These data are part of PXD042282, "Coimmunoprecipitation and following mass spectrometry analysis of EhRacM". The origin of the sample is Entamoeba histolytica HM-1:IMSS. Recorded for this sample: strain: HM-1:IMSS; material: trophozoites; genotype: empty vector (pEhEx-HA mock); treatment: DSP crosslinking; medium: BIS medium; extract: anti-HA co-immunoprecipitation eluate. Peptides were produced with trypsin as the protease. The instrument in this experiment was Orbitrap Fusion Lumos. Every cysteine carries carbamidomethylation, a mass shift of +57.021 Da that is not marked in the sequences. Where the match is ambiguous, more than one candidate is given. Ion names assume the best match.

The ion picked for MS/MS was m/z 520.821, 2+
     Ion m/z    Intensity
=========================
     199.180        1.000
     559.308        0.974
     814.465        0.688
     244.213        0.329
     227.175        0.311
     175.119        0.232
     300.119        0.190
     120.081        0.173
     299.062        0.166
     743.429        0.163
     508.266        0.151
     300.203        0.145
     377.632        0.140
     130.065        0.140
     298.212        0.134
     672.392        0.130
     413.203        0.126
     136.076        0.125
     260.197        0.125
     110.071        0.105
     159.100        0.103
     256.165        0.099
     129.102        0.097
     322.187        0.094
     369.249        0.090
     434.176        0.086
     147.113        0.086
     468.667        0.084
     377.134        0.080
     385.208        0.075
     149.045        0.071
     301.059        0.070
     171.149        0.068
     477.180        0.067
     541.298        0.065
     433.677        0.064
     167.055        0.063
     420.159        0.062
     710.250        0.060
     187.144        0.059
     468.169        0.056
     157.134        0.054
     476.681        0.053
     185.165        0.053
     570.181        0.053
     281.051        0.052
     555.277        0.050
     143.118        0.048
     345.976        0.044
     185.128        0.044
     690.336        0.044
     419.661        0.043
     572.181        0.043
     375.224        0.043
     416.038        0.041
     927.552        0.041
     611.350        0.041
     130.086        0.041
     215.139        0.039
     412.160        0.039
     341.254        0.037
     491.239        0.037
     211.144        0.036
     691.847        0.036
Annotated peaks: 147.113 [y1 +K] | 260.197 [y2 +L] | 375.224 [y3 +D] | 559.308 [y5 +PS] | 672.392 [y6 +I] | 743.429 [y7 +A] | 814.465 [y8 +A] | 927.552 [y9 +I] | 227.175 [b2 +LI] | 298.212 [b3 +A] | 369.249 [b4 +A] | 129.102 [y1-H2O] | 130.086 [y1-NH3] | 541.298 [y5-H2O] | 199.180 [a2] | 341.254 [a4] | 157.134 [internal-IA-CO] | 185.128 [internal-IA] | 211.144 [internal-IP] | 256.165 [internal-IAA] | 300.119 [internal-PSD] | 413.203 [internal-IPSD]
Best hit: LIAAIPSDLK (confidence 99%)
Mods: none | Chemical formula: C48H85N11O14 | Theoretical neutral mass: 1039.6277 Da | Share of listed intensity explained: 56% | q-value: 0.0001 | Source protein: Uncharacterized protein (EHI_035430, C4LXX4) | Residues: 1739-1748 | Protein's organism: Entamoeba histolytica